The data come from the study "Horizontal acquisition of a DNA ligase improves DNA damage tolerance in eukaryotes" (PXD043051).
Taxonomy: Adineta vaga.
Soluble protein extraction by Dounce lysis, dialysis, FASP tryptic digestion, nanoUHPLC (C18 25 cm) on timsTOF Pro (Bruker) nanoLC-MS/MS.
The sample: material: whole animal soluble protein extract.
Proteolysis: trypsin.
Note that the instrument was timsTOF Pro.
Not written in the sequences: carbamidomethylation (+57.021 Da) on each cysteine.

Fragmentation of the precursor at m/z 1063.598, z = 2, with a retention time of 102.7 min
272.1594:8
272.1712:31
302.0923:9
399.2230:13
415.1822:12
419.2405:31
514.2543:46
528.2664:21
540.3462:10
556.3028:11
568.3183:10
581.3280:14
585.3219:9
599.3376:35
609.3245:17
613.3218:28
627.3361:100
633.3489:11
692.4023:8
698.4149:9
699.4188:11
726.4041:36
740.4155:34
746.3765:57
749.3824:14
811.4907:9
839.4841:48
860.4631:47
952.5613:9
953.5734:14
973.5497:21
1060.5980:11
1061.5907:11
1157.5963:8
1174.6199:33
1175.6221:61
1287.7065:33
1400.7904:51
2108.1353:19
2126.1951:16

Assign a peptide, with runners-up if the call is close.
  LVADDLVLLNSLLNDVFPR, confident

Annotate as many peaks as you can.
mz,ion
272.1712,y2 +PR
419.2405,y3 +F
860.4631,y7
973.5497,y8 +L
1174.6199,y10 +NS
1287.7065,y11 +L
1400.7904,y12 +L
399.2230,b4
514.2543,b5 +D
627.3361,b6 +L
726.4041,b7 +V
839.4841,b8 +L
952.5613,b9 +L
1157.5963,y10-NH3
609.3245,b6-H2O
599.3376,a6
811.4907,a8
2126.1951,p
415.1822,int ADDL

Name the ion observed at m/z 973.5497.
That peak, m/z 973.5497, is y8: the last 8 residues (LLNDVFPR), charge 1+.

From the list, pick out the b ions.
b4, b5, b6, b7, b8 and b9.

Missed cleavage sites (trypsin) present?
Zero.